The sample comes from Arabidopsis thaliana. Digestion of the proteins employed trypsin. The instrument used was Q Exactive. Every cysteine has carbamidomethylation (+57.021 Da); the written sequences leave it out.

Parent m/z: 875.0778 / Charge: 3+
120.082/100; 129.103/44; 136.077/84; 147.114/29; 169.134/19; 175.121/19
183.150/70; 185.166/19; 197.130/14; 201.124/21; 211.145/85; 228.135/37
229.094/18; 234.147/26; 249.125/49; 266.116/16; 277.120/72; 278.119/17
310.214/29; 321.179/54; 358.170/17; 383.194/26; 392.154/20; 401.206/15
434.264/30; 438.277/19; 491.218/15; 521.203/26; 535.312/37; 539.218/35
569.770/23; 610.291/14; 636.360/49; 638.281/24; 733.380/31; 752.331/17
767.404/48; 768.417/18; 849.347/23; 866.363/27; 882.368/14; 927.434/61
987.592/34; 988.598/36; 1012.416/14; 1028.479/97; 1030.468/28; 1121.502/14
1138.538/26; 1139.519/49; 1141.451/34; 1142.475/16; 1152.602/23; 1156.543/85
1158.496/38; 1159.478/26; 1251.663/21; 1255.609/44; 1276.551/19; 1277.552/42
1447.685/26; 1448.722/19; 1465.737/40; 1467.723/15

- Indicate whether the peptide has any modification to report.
  None to report.

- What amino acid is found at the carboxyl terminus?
  The residue is lysine (K).

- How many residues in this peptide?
  It has 22 residues.

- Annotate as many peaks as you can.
  * 147.114 = y(1)
* 234.147 = y(2)
* 321.179 = y(3)
* 434.264 = y(4)
* 535.312 = y(5)
* 636.360 = y(6)
* 767.404 = y(7)
* 927.434 = y(8)
* 1028.479 = y(9)
* 1156.543 = y(10)
* 1255.609 = y(11)
* 1465.737 = y(13)
* 733.380 = y(13)^2
* 277.120 = b(2)
* 539.218 = b(4)
* 638.281 = b(5)
* 752.331 = b(6)
* 129.103 = y(1)-H2O
* 1138.538 = y(10)-H2O
* 1139.519 = y(10)-NH3
* 569.770 = y(10)-H2O^2
* 1448.722 = y(13)-NH3
* 521.203 = b(4)-H2O
* 849.347 = b(7)-NH3
* 1012.416 = b(8)-NH3
* 1141.451 = b(9)-NH3
* 249.125 = a(2)
* 610.291 = a(5)
* 183.150 = PL-CO internal
* 201.124 = LS internal
* 211.145 = PL internal
* 228.135 = VQ internal
* 229.094 = NN internal
* 310.214 = PLV internal
* 438.277 = PLVQ internal
* 491.218 = EFDV internal
* 120.082 = imm. F
* 136.077 = imm. Y

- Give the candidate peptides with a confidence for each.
  FEFDVNNYEPLVQTCMTTLSSK
Chance of being right: 0.99
Alternative assignments: none

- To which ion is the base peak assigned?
  m/z 120.082 is labelled imm. F, which refers to the immonium ion of phenylalanine.

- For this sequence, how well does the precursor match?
  From the calculated m/z, 875.0733, an error of +5.1 ppm follows.

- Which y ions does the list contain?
  y1, y2, y3, y4, y5, y6, y7, y8, y9, y10, y11 and y13.